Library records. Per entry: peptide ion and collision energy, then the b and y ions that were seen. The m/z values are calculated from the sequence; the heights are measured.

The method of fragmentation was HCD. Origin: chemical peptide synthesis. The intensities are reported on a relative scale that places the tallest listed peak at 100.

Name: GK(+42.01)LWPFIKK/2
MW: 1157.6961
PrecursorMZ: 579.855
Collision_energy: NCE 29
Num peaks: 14
147.1128 10 y1
228.1343 100 b2
275.2078 18 y2
341.2183 47 b3
388.2918 6 y3
466.2918 2 y7++
527.2977 15 b4
535.3602 4 y4
551.3446 6 y8++
632.4130 76 y5
771.4188 3 b6
818.4923 63 y6
884.5029 5 b7
931.5764 64 y7

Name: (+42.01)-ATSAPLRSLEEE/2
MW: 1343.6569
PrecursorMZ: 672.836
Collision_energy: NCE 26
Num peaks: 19
148.0604 12 y1
215.1026 6 b2
277.1030 10 y2
302.1347 7 b3
373.1718 10 b4
406.1456 4 y3
486.7535 21 y8++
522.2720 4 y9++
616.3119 5 y11++
739.4097 3 b7
762.3629 4 y6
826.4418 4 b8
875.4469 3 y7
939.5258 10 b9
972.4996 100 y8
1043.5367 7 y9
1068.5684 19 b10
1130.5688 4 y10
1197.6110 7 b11

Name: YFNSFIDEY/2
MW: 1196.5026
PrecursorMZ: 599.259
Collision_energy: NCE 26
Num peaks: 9
182.0812 100 y1
311.1237 12 y2
425.1819 7 b3
426.1507 10 y3
512.2140 7 b4
659.2824 12 b5
772.3665 7 b6
887.3781 12 y7
1016.4360 4 b8

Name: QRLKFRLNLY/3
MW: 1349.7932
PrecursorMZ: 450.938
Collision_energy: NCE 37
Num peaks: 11
182.0812 36 y1
285.1670 6 b2
295.1652 2 y2
415.2614 15 b6++
471.8034 6 b7++
526.3460 4 b4
528.8249 100 b8++
585.3669 4 b9++
673.4144 2 b5
678.3933 1 y5
825.4617 3 y6

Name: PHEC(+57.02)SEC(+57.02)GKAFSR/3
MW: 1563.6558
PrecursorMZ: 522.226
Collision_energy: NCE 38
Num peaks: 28
175.1190 19 y1
235.1190 75 b2
262.1510 13 y2
304.6794 4 y5++
306.1158 2 b5++
333.1901 4 y6++
364.1616 8 b3
370.6371 2 b6++
409.2194 33 y3
413.2054 22 y7++
477.7267 3 y8++
480.2565 100 y4
521.2427 10 y9++
524.1922 6 b4
601.2581 27 y10++
608.3515 18 y5
611.2242 5 b5
665.3729 50 y6
665.7794 26 y11++
734.3088 22 y12++
740.2668 8 b6
825.4036 32 y7
900.2975 2 b7
954.4462 10 y8
957.3189 3 b8
1041.4781 20 y9
1201.5089 9 y10
1330.5514 4 y11

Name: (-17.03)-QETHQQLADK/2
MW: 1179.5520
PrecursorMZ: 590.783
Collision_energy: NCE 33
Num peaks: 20
147.1128 100 y1
241.0819 5 b2
262.1397 95 y2
333.1768 67 y3
342.1296 2 b3
368.1565 12 b6++
420.2221 70 y7++
424.6985 5 b7++
446.2609 32 y4
470.7460 38 y8++
479.1885 62 b4
574.3195 27 y5
607.2471 63 b5
702.3781 52 y6
735.3057 100 b6
839.4370 12 y7
848.3897 59 b7
919.4268 35 b8
940.4847 3 y8
1034.4537 41 b9

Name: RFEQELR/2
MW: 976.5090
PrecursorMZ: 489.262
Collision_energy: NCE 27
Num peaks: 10
175.1190 32 y1
288.2030 100 y2
304.1768 2 b2
433.2194 18 b3
545.3042 11 y4
561.2780 8 b4
674.3468 7 y5
690.3206 80 b5
803.4046 17 b6
821.4152 14 y6

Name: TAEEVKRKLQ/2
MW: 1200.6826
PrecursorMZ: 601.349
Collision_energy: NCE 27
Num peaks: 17
147.0764 55 y1
173.0921 15 b2
260.1605 10 y2
302.1347 9 b3
431.1772 22 b4
450.7849 13 y7++
471.7720 27 b8++
515.3062 59 y8++
528.3140 100 b9++
544.3566 19 y4
550.8248 30 y9++
672.4515 23 y5
771.5200 21 y6
814.4418 11 b7
900.5625 24 y7
942.5367 9 b8
1029.6051 23 y8

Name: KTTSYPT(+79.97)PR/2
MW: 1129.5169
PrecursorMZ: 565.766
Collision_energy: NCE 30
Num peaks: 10
175.1190 6 y1
230.1499 5 b2
272.1717 100 y2
331.1976 4 b3
550.2385 13 y4
581.2930 14 b5
713.3018 5 y5
800.3339 7 y6
901.3815 20 y7
1002.4292 19 y8

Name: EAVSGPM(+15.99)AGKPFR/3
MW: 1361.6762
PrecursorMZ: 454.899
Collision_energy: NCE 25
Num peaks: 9
201.0870 7 b2
419.2401 5 y3
460.2446 20 y8++
488.7553 42 y9++
532.2713 100 y10++
581.8055 18 y11++
604.3566 4 y5
617.3240 3 y12++
675.3937 3 y6

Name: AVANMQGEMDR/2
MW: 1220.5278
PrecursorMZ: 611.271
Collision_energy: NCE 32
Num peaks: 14
171.1128 69 b2
175.1190 41 y1
242.1499 27 b3
290.1459 9 y2
356.1928 9 b4
368.1581 6 y6++
421.1864 13 y3
433.6784 8 y7++
550.2289 9 y4
607.2504 100 y5
735.3090 68 y6
866.3495 56 y7
980.3925 50 y8
1051.4296 81 y9